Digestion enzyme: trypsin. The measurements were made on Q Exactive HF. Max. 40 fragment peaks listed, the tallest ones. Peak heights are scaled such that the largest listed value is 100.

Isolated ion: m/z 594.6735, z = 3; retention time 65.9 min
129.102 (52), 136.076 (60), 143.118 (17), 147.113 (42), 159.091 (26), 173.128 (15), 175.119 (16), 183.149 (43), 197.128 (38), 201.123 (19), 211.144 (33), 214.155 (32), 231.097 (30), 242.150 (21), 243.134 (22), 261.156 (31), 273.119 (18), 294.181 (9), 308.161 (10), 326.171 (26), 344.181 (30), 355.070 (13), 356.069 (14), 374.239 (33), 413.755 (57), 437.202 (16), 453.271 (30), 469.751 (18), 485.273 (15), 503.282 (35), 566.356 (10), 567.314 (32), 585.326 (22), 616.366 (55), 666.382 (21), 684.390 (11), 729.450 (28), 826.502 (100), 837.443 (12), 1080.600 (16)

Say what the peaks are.
147.11 y1+ +K; 261.16 y2+ +N; 374.24 y3+ +L; 503.28 y4+ +E; 616.37 y5+ +L; 729.45 y6+ +L; 826.50 y7+ +P; 413.76 y7++; 242.15 b2+ +QL; 585.33 b5+ +TEL; 684.39 b6+ +V; 129.10 y1-H2O+; 485.27 y4-H2O+; 1080.60 y10-H2O+; 326.17 b3-NH3+; 567.31 b5-H2O+; 666.38 b6-H2O+; 837.44 b8-H2O+; 214.16 a2+; 183.15 int(PL-CO); 211.14 int(PL); 231.10 int(TE); 243.13 int(EL); 273.12 int(GNT); 344.18 int(LTE); 453.27 int(PLLE); 566.36 int(PLLEL)

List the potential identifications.
#1 QLTELVGNTPLLELNK, probability 99%

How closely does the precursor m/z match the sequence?
A theoretical m/z of 594.6718 puts the error at +2.9 ppm.

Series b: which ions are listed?
b2, b5 and b6.

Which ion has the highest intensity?
The peak at m/z 826.502 is the ion y7+, which here means the last 7 residues (PLLELNK), charge 1+.

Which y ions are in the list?
y1, y2, y3, y4, y5, y6 and y7.